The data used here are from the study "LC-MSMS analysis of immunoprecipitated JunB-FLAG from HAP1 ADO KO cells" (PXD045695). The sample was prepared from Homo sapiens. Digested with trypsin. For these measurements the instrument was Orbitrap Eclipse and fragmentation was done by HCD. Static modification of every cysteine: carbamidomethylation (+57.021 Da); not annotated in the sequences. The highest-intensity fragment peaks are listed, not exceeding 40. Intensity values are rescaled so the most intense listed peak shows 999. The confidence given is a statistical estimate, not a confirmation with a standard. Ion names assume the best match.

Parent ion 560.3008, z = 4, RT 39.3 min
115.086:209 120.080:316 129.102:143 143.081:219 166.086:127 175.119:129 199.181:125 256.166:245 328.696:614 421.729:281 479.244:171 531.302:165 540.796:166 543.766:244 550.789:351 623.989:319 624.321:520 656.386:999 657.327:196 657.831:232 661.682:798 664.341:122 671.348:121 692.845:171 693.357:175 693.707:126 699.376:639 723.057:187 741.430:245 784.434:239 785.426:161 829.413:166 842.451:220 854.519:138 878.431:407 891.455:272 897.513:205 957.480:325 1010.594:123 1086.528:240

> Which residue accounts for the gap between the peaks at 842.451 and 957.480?
The interval measures 115.029 and matches aspartate (D), residue mass 115.027.

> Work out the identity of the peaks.
y5 656.386, y18+++ 661.682, y19+++ 699.376, y5++ 328.696, y17+++ isotope 624.321, y8 957.480, y17+++ 623.989, y7++ 421.729, b7 741.430, b3 256.166, y9++ 543.766, y9 1086.528, y12++ isotope 657.831, y7 842.451, b2 143.081, a2 115.086, y12++ 657.327, y20+++ 723.057, y13++ 692.845, y8++ 479.244, y6 785.426, b8 854.519, y1 175.119

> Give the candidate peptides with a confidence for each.
AALLSRELAGGLEDGEPQQKR
Probability correct: 99%

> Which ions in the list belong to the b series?
b2, b3, b7 and b8.

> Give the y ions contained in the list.
y1, y5, y6, y7, y8, y9, y12, y13, y17, y18, y19 and y20.

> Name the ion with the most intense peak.
At m/z 656.386 the ion is y5, which denotes the last 5 residues (PQQKR), charge 1+.